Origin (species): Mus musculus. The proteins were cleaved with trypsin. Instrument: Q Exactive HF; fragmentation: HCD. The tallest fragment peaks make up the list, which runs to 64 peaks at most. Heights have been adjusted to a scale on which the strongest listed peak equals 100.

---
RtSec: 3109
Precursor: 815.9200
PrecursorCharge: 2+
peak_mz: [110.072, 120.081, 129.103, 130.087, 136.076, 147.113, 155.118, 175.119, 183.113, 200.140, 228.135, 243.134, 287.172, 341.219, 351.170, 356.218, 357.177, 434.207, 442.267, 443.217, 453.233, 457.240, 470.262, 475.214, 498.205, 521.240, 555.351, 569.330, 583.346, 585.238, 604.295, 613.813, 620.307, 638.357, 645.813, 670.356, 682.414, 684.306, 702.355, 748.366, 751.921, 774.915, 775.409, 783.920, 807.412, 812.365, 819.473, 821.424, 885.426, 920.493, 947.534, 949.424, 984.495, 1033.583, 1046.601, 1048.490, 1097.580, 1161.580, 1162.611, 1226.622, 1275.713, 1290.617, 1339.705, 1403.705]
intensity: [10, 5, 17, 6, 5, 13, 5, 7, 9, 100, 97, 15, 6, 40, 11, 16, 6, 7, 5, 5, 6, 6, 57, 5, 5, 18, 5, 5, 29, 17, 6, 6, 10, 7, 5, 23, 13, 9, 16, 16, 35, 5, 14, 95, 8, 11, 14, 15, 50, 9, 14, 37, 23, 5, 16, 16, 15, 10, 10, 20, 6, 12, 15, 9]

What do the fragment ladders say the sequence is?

For precursor m/z 815.9200 and charge 2+: neutral mass 1629.825 Da.

The y series is read from the C-terminus and starts from water plus a proton (19.018):
y1 147.113: +128.095 = K
y3 351.170: +204.057 = a gap consistent with G + M(+15.99)
y4 498.205: +147.035 = M(+15.99)
y5 585.238: +87.033 = S
y6 684.306: +99.068 = V
y7 812.365: +128.059 = Q
y8 949.424: +137.059 = H
y9 1048.490: +99.066 = V
y10 1161.580: +113.090 = L/I
y11 1290.617: +129.037 = E
y12 1403.705: +113.088 = L/I
Going from the last y ion to the whole peptide (MH+): 227.13 = a gap consistent with A + R, or L/I + N, or Q + V

b ladder as read from the N-terminus, with a proton (1.007) as the base:
b2 228.135: +227.128 = a gap consistent with A + R, or L/I + N, or Q + V
b3 341.219: +113.084 = L/I
b4 470.262: +129.043 = E
b5 583.346: +113.084 = L/I
b6 682.414: +99.068 = V
b7 819.473: +137.059 = H
b8 947.534: +128.061 = Q
b9 1046.601: +99.067 = V

From these steps alone: <gap 227.128>LELVHQVSM[Oxidation]<gap 204.057>K. Each L may be isoleucine.

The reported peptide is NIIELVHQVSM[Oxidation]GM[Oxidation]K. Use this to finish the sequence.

227.128 = NI (calculated 227.127)
204.057 = GM[Oxidation] (calculated 204.057)
Total: 1629.822 Da calculated, 1629.825 Da from the precursor.

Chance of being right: 99%
Ions assigned: 110.072 [H immonium], 129.103 [y1-H2O], 130.087 [y1-NH3], 147.113 [y1], 200.140 [a2], 228.135 [b2], 243.134 [internal IE], 287.172 [y3-CH4SO], 341.219 [b3], 351.170 [y3], 356.218 [internal IIE], 434.207 [y4-CH4SO], 442.267 [a4], 443.217 [y8-CH4SO++], 453.233 [b4-NH3], 470.262 [b4], 475.214 [y8++], 498.205 [y4], 521.240 [y5-CH4SO], 555.351 [a5], 583.346 [b5], 585.238 [y5], 613.813 [y11-CH4SO++], 620.307 [y6-CH4SO], 645.813 [y11++], 670.356 [y12-CH4SO++], 682.414 [b6], 684.306 [y6], 702.355 [y12++], 748.366 [y7-CH4SO], 783.920 [precursor-CH4SO++], 807.412 [precursor-NH3++], 812.365 [y7], 819.473 [b7], 885.426 [y8-CH4SO], 947.534 [b8], 949.424 [y8], 984.495 [y9-CH4SO], 1046.601 [b9], 1048.490 [y9], 1097.580 [y10-CH4SO], 1161.580 [y10], 1226.622 [y11-CH4SO], 1290.617 [y11], 1339.705 [y12-CH4SO], 1403.705 [y12]